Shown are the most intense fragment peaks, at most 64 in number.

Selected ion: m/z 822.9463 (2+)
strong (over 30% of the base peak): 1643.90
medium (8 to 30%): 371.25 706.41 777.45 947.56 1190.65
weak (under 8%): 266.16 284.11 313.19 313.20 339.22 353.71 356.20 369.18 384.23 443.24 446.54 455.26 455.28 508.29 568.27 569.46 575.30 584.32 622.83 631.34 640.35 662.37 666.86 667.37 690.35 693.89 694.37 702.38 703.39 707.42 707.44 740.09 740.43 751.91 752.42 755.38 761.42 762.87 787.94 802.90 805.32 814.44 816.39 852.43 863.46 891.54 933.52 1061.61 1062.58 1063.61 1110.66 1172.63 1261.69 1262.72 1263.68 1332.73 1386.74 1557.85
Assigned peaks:
ion	m/z
y(3)	371.25
y(4)	508.29
y(6)	706.41
y(7)	777.45
y(9)	947.56
y(10)	1061.61
y(11)	1190.65
y(12)	1261.69
y(12)^2+	631.34
y(13)	1332.73
y(13)^2+	666.86
y(14)^2+	702.38
y(15)^2+	751.91
b(4)	313.19
b(5)	384.23
b(6)	455.26
b(9)	755.38
y(11)-H2O	1172.63
y(12)-NH3^2+	622.83
y(14)-NH3	1386.74
p-NH3^2+	814.44
internal NGLA	356.20
Match: AAVAAAENGLAPTHPVR
Posterior probability: 99%
Modified residues: none
Molecular formula: C71H117N23O22
Cleavages seen: 12 of 16
Precursor neutral mass: 1643.878 Da
Order not shown by the fragments: P12-T13, P15-R17

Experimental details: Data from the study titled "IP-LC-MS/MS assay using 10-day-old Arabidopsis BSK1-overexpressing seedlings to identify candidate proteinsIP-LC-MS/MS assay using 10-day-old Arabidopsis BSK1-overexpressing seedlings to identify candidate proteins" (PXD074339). The sample was obtained from Arabidopsis thaliana. The study seeks proteins that interact with the kinase BSK1 in Arabidopsis. Experimental condition: material: seedlings; time: 10 days; extract: anti-GFP immunoprecipitation. Proteolysis was carried out with trypsin. MS instrument: timsTOF Pro | fragmentation: CID.